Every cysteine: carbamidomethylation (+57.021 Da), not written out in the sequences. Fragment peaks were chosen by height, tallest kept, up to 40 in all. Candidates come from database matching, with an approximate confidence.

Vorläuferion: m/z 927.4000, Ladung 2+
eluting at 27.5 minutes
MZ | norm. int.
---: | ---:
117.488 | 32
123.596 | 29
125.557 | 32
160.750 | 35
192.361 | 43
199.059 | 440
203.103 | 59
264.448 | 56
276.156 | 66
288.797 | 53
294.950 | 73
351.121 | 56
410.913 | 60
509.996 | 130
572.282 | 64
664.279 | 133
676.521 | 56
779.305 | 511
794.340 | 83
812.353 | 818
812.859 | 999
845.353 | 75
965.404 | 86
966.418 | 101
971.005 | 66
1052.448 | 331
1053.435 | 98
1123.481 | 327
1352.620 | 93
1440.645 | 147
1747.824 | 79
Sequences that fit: {"ETPSSTQASSVN[Deamidated]GTDDEK": 0.90}
PTMs: deamidation on N12
Theoretical neutral mass: 1852.7810 Da
Cleavages seen: 7 of 17
Source protein: Homer protein homolog 2 (HOMER2, Q9NSB8)
Taxon: Homo sapiens
Precursor neutral mass: 1852.785 Da
Residues whose order the peaks leave open: E1-T2, P3-Q7, S10-V11, G13-D16, E17-K18
Marked peaks: 203.10 a2 | 276.16 y2 | 664.28 y6 | 779.31 y7 | 812.35 y16^2 | 812.86 y16^2 13C | 965.40 y9 | 1052.45 y10 | 1123.48 y11

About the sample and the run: The biological source of the sample is Homo sapiens. Proteins were proteolysed with trypsin. Precursor fragmentation: HCD.